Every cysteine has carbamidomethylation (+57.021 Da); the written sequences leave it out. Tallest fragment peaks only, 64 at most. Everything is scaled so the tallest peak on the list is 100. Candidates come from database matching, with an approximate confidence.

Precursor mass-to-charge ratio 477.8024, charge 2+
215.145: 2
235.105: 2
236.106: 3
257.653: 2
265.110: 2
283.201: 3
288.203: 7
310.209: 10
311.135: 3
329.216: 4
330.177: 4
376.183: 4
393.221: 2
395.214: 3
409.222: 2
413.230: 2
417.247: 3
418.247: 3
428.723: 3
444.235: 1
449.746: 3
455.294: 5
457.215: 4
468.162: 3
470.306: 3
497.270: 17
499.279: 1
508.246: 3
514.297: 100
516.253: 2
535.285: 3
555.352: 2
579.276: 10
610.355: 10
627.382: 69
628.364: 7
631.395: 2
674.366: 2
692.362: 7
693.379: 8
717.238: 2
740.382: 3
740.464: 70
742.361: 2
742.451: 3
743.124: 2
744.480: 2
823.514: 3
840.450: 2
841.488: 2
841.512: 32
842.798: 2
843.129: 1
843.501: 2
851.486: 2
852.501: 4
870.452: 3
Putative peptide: LTIIPELR (prob. 99%)
Formula: C44H79N11O12
Theoretical neutral mass: 953.5910 Da
Mass error: -0.8 ppm
Explained intensity: 69%
Backbone bonds with an ion: 6 of 7
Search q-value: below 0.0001
Matched peaks: 514.297 [y4]; 740.464 [y6]; 627.382 [y5]; 841.512 [y7]; 497.270 [y4-NH3]; 610.355 [y5-NH3]; 310.209 [b3-H2O]; 288.203 [y2]; 417.247 [y3]; 257.653 [y4^2]
Looks chimeric with: DFLADVM[+15.9949]K/2 at m/z 477.73, with 376.183 [b3]; 508.246 [y4]; 579.276 [y5]; 692.362 [y6]

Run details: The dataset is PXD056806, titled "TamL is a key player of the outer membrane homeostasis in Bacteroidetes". The biological material was derived from Flavobacterium johnsoniae. Conditions of this sample: medium: CYE medium. The peptides come from proteins digested with trypsin. The experiment used timsTOF Pro as its mass spectrometer.